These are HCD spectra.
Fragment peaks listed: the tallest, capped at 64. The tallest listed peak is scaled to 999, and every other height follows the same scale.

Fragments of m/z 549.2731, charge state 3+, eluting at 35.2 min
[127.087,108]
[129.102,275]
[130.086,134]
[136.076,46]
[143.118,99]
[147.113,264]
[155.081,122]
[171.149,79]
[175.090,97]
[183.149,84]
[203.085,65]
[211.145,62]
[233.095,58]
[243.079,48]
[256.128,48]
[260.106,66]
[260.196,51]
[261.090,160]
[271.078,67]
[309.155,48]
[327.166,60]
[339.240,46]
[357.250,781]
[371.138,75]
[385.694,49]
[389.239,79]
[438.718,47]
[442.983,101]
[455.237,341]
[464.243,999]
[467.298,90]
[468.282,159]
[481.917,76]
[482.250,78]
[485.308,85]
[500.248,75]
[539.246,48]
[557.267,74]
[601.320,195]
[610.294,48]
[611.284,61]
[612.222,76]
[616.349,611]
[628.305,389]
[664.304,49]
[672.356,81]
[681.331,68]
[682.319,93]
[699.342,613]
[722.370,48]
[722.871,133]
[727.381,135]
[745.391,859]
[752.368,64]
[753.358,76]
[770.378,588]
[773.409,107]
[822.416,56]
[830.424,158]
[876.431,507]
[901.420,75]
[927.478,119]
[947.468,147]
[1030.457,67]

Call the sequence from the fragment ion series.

In neutral form, the 3+ precursor at m/z 549.2731 has a mass of 1644.797 Da.

y series from the C-terminal end, starting value H2O + H+ (19.018):
y1 147.113: +128.095 = K
y2 260.196: +113.083 = L/I
y3 357.250: +97.054 = P
y4 485.308: +128.058 = Q
y5 616.349: +131.041 = M
y6 745.391: +129.042 = E
y7 876.431: +131.040 = M
y8 947.468: +71.037 = A
Remainder from the last y ion to MH+: 698.34 = a stretch of undetermined residues

b series, reading in from the N-terminus, initial value a proton (1.007):
b(n) 500.248: +499.241 = a stretch of undetermined residues
b(n) 557.267: +57.019 = G
b(n) 628.305: +71.038 = A
b(n) 699.342: +71.037 = A
b(n) 770.378: +71.036 = A
b(n) 901.420: +131.042 = M
b(n) 1030.457: +129.037 = E

Reading, N- to C-terminus: [gap 499.241]GAAAMEMQPLK (unresolved stretches are given as masses). L stands for leucine or isoleucine, which have the same mass.

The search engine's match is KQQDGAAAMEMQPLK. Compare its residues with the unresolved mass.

Gap 499.241 -> KQQD (499.239)
Total: 1644.796 Da calculated, 1644.797 Da from the precursor.

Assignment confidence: confident
Peak labels: 129.102 [y1-H2O], 130.086 [y1-NH3], 147.113 [y1], 175.090 [internal AM-CO], 183.149 [internal PL-CO], 203.085 [internal AM], 211.145 [internal PL], 233.095 [internal ME-CO], 243.079 [internal ME-H2O], 260.106 [internal MQ], 260.196 [y2], 261.090 [internal ME], 339.240 [y3-H2O], 357.250 [y3], 385.694 [b8 2+], 438.718 [y7 2+], 467.298 [y4-H2O], 468.282 [y4-NH3], 485.308 [y4], 500.248 [b4], 557.267 [b5], 610.294 [b6-H2O], 611.284 [b6-NH3], 616.349 [y5], 628.305 [b6], 681.331 [b7-H2O], 682.319 [b7-NH3], 699.342 [b7], 727.381 [y6-H2O], 745.391 [y6], 752.368 [b8-H2O], 753.358 [b8-NH3], 770.378 [b8], 876.431 [y7], 901.420 [b9], 947.468 [y8], 1030.457 [b10]
Looks chimeric with: GLPGTAPDLEK, charge 2, m/z 549.30; its peaks: 389.239 [y3], 601.320 [y5], 672.356 [y6], 773.409 [y7], 830.424 [y8], 927.478 [y9]